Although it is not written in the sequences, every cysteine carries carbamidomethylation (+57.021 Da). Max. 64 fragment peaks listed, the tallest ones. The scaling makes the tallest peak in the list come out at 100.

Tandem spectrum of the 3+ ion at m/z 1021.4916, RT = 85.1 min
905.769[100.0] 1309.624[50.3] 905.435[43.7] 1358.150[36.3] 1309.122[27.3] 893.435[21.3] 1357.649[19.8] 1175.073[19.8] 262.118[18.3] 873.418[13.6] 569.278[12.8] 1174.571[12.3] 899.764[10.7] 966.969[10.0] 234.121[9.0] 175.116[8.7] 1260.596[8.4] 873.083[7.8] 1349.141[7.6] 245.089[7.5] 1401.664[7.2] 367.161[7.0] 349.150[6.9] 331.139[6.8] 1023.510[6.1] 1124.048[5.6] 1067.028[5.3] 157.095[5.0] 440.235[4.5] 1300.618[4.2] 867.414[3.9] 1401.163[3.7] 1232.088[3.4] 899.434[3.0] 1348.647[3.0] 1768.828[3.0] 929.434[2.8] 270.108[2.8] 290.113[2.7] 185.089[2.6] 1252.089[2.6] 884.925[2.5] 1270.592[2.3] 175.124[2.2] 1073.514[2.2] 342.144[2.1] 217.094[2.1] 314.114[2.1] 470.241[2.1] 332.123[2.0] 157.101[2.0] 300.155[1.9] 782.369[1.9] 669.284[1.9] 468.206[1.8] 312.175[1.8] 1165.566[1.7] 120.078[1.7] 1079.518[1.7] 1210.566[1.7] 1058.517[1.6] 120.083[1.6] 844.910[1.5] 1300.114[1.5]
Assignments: {"y1": 175.116, "y2": 312.175, "y3": 440.235, "y4": 569.278, "y7²⁺": 470.241, "y13²⁺": 844.910, "y14²⁺": 893.435, "y15²⁺": 966.969, "y16²⁺": 1023.510, "y17²⁺": 1067.028, "y18²⁺": 1124.048, "y19²⁺": 1174.571, "y20²⁺": 1232.088, "y21²⁺": 1260.596, "y22²⁺": 1309.122, "y23²⁺": 1357.649, "y23³⁺": 905.435, "y24²⁺": 1401.163, "b2": 262.118, "b3": 349.150, "y14-NH3": 1768.828, "y14-NH3²⁺": 884.925, "y17-NH3²⁺": 1058.517, "y19-H2O²⁺": 1165.566, "y21-NH3²⁺": 1252.089, "y22-H2O²⁺": 1300.114, "y22-NH3²⁺": 1300.618, "y23-H2O²⁺": 1348.647, "y23-NH3²⁺": 1349.141, "b2-NH3": 245.089, "b3-H2O": 331.139, "b3-NH3": 332.123, "a2": 234.121, "int(PGD)": 270.108, "int(PPGD)": 367.161, "int(PPGDT)": 468.206, "Imm-F": 120.083, "y23³⁺ 13C": 905.769, "y19²⁺ 13C": 1175.073, "y22²⁺ 13C": 1309.624, "y23²⁺ 13C": 1358.150, "y24²⁺ 13C": 1401.664}
Leading candidate: NFSPPGDTNSLFPGTWYLERVDEQHR
Estimated probability: 99%
PTMs: none
Calculated monoisotopic mass: 3061.4318 Da
Precursor error: +6.9 ppm
Organism: Homo sapiens
Residues whose order the peaks leave open: N1-F2, G14-E19, R20-D22

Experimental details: The sample is from Homo sapiens. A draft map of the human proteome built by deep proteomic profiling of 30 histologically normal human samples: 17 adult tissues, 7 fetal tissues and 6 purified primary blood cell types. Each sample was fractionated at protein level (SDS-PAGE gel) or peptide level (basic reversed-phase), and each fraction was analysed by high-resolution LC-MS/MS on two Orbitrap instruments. Sample conditions: clinical group: histologically normal; time: fetal; material: liver; extract: basic reversed-phase peptide fractionation; method: basic reversed-phase fractionation, LTQ Orbitrap Elite; fraction: 18. MS2 fragmentation method: HCD.